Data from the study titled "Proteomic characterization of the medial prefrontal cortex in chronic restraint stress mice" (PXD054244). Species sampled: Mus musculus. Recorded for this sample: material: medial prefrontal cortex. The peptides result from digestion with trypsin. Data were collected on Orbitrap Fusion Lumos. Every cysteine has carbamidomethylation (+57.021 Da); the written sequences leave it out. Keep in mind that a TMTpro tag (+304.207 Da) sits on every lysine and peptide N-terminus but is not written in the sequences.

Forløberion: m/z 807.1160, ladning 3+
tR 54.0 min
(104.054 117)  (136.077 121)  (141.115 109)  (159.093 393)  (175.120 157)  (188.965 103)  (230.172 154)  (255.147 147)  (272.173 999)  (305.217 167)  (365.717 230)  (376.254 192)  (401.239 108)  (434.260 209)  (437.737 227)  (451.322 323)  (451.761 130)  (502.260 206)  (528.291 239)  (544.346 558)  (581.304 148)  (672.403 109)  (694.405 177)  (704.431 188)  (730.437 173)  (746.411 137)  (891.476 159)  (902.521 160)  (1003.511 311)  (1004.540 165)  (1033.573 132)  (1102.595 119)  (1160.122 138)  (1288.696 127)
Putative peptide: EPSAGAGEVLLSISYLPAANR
ID confidence: good
Modified residues: only the fixed ones; Monoisotopic mass: 2418.3079 Da; Intensity explained: 21%; Backbone bonds with an ion: 6 of 20; Species: Mus musculus; Precursor neutral mass: 2418.326 Da; Residues whose order the peaks leave open: P2-G5, A6-E8, V9-I13, S14-L16, P17-N20
Fragment assignments: 136.077 (Imm-Y) | 175.120 (y1) | 305.217 (whole tag) | 434.260 (b1) | 528.291 (y5) | 746.411 (b5) | 891.476 (y8) | 1003.511 (b8)